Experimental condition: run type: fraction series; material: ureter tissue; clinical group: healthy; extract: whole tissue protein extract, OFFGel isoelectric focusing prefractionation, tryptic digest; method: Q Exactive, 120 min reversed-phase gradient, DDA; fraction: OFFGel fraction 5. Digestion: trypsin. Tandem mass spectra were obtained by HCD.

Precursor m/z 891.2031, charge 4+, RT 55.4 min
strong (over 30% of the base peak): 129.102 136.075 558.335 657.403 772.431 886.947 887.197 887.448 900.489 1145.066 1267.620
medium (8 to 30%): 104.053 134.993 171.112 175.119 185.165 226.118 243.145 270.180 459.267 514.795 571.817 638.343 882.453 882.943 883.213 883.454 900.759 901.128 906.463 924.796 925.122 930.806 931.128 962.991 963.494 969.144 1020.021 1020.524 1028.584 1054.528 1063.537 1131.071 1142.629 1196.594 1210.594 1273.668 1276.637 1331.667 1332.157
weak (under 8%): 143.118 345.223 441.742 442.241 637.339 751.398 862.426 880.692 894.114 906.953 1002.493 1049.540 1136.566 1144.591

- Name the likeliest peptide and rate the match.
  1. VAVVQYSDRTRPEFYLNSYMNKQDVVNAVR 99%

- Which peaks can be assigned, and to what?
    104.053 immonium M
  136.075 immonium Y
  143.118 a2
  171.112 b2
  175.119 y1
  243.145 int NK
  270.180 b3
  345.223 y3
  441.742 y8-18^2
  442.241 y4-17
  459.267 y4
  514.795 y9^2
  558.335 y5
  571.817 y10^2
  637.339 y11^2
  638.343 b11^2
  657.403 y6
  751.398 b13^2
  772.431 y7
  862.426 b8
  886.947 parent-17^4
  887.197 parent-17^4 iso1
  887.448 parent-17^4 iso2
  900.489 y8
  906.463 b15^2
  962.991 b16^2
  963.494 b16^2 iso1
  969.144 b24^3
  1020.021 b17^2
  1020.524 b17^2 iso1
  1028.584 y9
  1054.528 b18-18^2
  1063.537 b18^2
  1142.629 y10
  1145.066 b19^2
  1210.594 b20^2
  1267.620 b21^2
  1273.668 y11
  1331.667 b22^2
  1332.157 b22^2 iso1